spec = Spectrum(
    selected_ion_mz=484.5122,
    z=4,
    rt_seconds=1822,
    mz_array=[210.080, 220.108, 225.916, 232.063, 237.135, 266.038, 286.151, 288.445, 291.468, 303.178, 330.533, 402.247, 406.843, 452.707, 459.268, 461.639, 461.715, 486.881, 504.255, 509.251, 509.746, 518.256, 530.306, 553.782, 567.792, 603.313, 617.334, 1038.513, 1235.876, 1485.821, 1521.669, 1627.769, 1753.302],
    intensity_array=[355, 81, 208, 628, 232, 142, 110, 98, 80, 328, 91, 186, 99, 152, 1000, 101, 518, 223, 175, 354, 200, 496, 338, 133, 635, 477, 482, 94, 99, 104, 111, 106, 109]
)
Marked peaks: y4 at 459.268, b10^2+ at 567.792, b8^2+ at 461.715, b9^2+ at 518.256, y6 at 617.334, b11^2+ at 603.313, b9-18^2+ at 509.251, y5 at 530.306, y2 at 303.178, b2 at 237.135, b9-17^2+ at 509.746, y3 at 402.247, b8-18^2+ at 452.707, y2-17 at 286.151
Possible identities: {"VHQGFEHSLVALSAGVQR": "secure, 99%"}
Theoretical neutral mass: 1934.0122 Da
Precursor mass error: +3.8 ppm
Bond coverage: 10 of 17
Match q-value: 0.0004

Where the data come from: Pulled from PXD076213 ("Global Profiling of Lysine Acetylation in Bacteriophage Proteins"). Protein digestion was performed with trypsin. Spectra were recorded on Q Exactive HF using HCD fragmentation.